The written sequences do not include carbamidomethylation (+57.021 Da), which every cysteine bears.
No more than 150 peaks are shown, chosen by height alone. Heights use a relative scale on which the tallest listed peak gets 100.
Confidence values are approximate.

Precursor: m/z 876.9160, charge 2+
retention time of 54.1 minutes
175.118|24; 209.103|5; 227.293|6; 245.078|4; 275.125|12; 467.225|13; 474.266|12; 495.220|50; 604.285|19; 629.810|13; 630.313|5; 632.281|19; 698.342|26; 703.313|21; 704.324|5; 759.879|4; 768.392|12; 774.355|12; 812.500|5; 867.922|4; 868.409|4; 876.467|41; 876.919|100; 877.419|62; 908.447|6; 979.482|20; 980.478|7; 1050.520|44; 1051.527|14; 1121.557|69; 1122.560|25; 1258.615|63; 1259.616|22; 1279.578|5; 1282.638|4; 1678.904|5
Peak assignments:
- 876.919: prec(2+)
- 1121.557: y11
- 1258.615: y12
- 877.419: prec(2+) iso1
- 495.220: b4
- 1050.520: y10
- 698.342: y13(2+)
- 1122.560: y11 iso1
- 175.118: y1
- 1259.616: y12 iso1
- 703.313: b6
- 979.482: y9
- 632.281: b5
- 604.285: a5
- 1051.527: y10 iso1
- 629.810: y12(2+)
- 467.225: a4
- 474.266: y4
- 275.125: internal HH
- 774.355: b7
- 980.478: y9 iso1
- 908.447: y8
- 1279.578: b12
- 209.103: internal HA
- 630.313: y12(2+) iso1
- 867.922: prec-H2O(2+)
- 868.409: prec-NH3(2+)
- 245.078: b2
Peptide call: DEIHHAAASFAEVAER (0.99)
PTMs: none
Backbone bonds with an ion: 9 of 15
Protein: Valine--tRNA ligase (valS, A1B4H8)
Protein's organism: Paracoccus denitrificans
Measured neutral mass: 1751.817 Da

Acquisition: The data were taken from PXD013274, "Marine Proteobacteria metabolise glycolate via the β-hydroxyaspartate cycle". The analysed material came from Paracoccus denitrificans PD1222. Recorded for this sample: strain: PD1222; material: cells; time: mid-exponential phase; extract: SDS lysate, tryptic peptides (SP3). The protease here was trypsin. MS/MS acquired on Q Exactive.